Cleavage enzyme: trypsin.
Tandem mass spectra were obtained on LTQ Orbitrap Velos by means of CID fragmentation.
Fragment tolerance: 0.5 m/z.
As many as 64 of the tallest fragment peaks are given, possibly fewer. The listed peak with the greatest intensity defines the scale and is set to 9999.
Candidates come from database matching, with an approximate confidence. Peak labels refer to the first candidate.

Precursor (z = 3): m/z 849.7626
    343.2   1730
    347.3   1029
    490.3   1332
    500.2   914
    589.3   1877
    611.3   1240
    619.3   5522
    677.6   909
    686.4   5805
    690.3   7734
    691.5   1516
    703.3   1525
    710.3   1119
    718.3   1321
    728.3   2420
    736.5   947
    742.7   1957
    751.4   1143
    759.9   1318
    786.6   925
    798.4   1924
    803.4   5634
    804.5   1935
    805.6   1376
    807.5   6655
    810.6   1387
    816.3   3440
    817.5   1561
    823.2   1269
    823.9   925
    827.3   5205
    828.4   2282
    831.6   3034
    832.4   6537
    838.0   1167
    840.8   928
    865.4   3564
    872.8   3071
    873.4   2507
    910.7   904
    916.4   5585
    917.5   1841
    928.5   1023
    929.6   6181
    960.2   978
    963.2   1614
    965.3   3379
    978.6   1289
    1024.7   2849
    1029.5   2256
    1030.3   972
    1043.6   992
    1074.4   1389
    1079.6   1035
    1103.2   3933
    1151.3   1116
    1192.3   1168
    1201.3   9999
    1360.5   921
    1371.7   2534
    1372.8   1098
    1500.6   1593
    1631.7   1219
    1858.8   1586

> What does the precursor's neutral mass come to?
2546.266 Da, obtained as 3 × (m/z − 1.00728).

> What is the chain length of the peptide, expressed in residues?
24 residues.

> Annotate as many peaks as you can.
343.2: y3, 490.3: y4, 500.2: b5, 611.3: b6-H2O, 619.3: y5, 690.3: y6, 691.5: y6 isotope, 710.3: b7-H2O, 728.3: b7, 759.9: b15++, 803.4: y7, 804.5: y7 isotope, 807.5: b16-H2O++, 810.6: y15++, 816.3: b16++, 827.3: b8, 828.4: b8 isotope, 872.8: b17++, 910.7: y17++, 916.4: y8, 917.5: y8 isotope, 928.5: b9, 929.6: b18++, 960.2: y18++, 965.3: b19++, 1024.7: y19++, 1029.5: y9 or b20++, 1043.6: b10, 1074.4: y20++, 1103.2: b21++, 1192.3: b23-H2O++, 1201.3: b23++, 1360.5: b13, 1500.6: b15-H2O, 1631.7: b16

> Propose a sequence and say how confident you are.
  EGDVVEVVTDTTDGTILLAEM(ox)PVK (99%)

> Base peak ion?
The peak at m/z 1201.3 comes from b23++, that is, the first 23 residues (EGDVVEVVTDTTDGTILLAEMPV), charge 2+.